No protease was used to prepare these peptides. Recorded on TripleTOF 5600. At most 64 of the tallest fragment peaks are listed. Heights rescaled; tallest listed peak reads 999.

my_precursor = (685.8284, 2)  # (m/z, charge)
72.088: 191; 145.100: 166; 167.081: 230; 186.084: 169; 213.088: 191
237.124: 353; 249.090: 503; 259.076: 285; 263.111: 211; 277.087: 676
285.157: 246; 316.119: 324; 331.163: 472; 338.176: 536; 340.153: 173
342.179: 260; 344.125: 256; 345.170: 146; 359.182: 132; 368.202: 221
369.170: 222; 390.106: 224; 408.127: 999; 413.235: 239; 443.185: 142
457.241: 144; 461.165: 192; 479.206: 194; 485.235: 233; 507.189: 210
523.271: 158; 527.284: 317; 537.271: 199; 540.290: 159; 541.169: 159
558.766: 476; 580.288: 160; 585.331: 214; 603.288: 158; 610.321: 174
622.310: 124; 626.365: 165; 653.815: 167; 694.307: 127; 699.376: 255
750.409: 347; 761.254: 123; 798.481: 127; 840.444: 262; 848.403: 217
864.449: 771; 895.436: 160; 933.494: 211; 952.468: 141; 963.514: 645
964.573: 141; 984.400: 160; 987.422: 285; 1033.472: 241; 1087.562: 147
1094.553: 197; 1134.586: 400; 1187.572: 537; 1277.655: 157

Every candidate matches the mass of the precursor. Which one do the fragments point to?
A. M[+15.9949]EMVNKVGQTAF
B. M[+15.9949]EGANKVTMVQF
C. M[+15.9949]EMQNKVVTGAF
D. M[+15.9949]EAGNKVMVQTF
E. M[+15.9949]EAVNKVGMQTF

M[+15.9949]EMVNKVGQTAF, labeled A. The number of matched b and y ions is 13 for A, 3 for B, 6 for C, 3 for D and 4 for E.

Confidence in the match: almost certain
Peaks accounted for: b3 408.127, y8 864.449, b2 277.087, y9 963.514, b11-H2O 1187.572, y3 338.176, a2 249.090, b10-H2O++ 558.766, y2 237.124, y7 750.409, b2-H2O 259.076, b3-CH4SO 344.125, b9 1033.472, b3-H2O 390.106, b7 848.403, b4 507.189, y10 1094.553, internal-GQ 186.084, b11++ 603.288, y6 622.310